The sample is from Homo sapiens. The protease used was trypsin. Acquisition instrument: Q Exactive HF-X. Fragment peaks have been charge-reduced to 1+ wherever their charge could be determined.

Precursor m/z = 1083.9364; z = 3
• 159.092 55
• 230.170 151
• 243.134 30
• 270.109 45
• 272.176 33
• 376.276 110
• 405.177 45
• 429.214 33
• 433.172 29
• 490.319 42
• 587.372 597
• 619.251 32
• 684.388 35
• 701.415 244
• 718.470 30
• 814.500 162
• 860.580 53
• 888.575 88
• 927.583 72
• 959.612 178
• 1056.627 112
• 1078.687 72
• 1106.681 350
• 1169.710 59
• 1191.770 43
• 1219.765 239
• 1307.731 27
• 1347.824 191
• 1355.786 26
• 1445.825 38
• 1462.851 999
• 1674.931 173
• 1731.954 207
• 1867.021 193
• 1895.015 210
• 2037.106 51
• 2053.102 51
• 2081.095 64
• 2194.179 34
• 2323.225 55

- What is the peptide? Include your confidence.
  [+229.1629]-MK[+229.1629]GLAFIQDPDGYWIEILNPNK[+229.1629], secure, 99%

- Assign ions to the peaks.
  159.092 imm W | 230.170 intact tag | 243.134 internal IE | 270.109 internal PDG | 376.276 y1 | 429.214 internal WIE | 433.172 internal PDGY | 490.319 y2 | 587.372 y3 | 619.251 internal PDGYW | 684.388 y4-NH3 | 701.415 y4 | 718.470 b2 | 814.500 y5 | 860.580 a4 | 888.575 b4 | 927.583 y6 | 959.612 b5 | 1056.627 y7 | 1078.687 a6 | 1106.681 b6 | 1169.710 y8 | 1191.770 a7 | 1219.765 b7 | 1347.824 b8 | 1355.786 y9 | 1445.825 b9-NH3 | 1462.851 b9 | 1674.931 b11 | 1731.954 b12 | 1867.021 a13 | 1895.015 b13 | 2053.102 a14 | 2081.095 b14 | 2194.179 b15 | 2323.225 b16

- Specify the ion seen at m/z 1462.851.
  At m/z 1462.851: b9, corresponding to the first 9 residues (MKGLAFIQD), charge 1+.